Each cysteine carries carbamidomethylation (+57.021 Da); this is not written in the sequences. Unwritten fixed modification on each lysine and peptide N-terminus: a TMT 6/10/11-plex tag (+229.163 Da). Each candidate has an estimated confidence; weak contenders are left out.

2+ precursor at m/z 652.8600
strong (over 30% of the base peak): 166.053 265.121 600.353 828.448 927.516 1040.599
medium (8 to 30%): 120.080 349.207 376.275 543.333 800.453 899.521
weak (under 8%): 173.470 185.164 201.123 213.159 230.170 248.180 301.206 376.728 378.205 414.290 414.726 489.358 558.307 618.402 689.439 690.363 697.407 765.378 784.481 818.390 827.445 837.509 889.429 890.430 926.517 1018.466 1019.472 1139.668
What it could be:
* ALEGPMVLVM(ox), probability 99%
Modifications: oxidation on M10 | Calculated monoisotopic mass: 1303.7083 Da | Share of listed intensity explained: 75% | Cleavages seen: 9 of 9 | Residues whose order the peaks leave open: none
Ions assigned: y1+ at 166.053, int. VL-CO at 185.164, y2-CH4SO+ at 201.123, int. VL at 213.159, cleaved tag at 230.170, y2+ at 265.121, b1+ at 301.206, y3+ at 378.205, b2+ at 414.290, b3+ at 543.333, b4+ at 600.353, b5+ at 697.407, a6+ at 800.453, b6+ at 828.448, a7+ at 899.521, b7+ at 927.516, b8+ at 1040.599, b9+ at 1139.668

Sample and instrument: The sample derives from Thermochaetoides thermophila. Conditions of this sample: strain: CGMCC 3.17990; material: mycelium; medium: CCM medium; time: 3 days growth; temperature: 30, 50 and 55 °C mixed in one TMT set; fraction: 6. Protease for the digest: trypsin. MS instrument: Q Exactive Plus | fragmentation: HCD.